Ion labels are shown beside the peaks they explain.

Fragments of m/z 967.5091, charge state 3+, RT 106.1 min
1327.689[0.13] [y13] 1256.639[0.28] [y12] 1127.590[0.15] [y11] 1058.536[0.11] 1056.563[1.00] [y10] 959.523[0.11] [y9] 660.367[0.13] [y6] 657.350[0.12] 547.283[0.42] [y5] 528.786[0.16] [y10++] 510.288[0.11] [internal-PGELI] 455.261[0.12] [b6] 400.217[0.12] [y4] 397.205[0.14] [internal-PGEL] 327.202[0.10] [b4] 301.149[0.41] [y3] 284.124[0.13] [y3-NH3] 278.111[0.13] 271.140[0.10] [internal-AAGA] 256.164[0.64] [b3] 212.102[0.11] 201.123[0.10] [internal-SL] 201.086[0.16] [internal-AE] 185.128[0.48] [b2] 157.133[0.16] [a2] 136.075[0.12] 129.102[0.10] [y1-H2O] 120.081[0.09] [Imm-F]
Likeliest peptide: ALAAGASTAM[Oxidation]LGSLLAGTAEAPGELIFVN[Ammonia-loss]GK - 40%

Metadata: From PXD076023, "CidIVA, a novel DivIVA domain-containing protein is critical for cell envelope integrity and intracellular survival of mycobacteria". Sample details: organism: Mycobacterium smegmatis; material: cell lysate immunoprecipitate; treatment: anti-FLAG pull-down; time: 12 h growth. The digest was prepared with trypsin. The instrument in this experiment was orbitrap; ions were fragmented by HCD.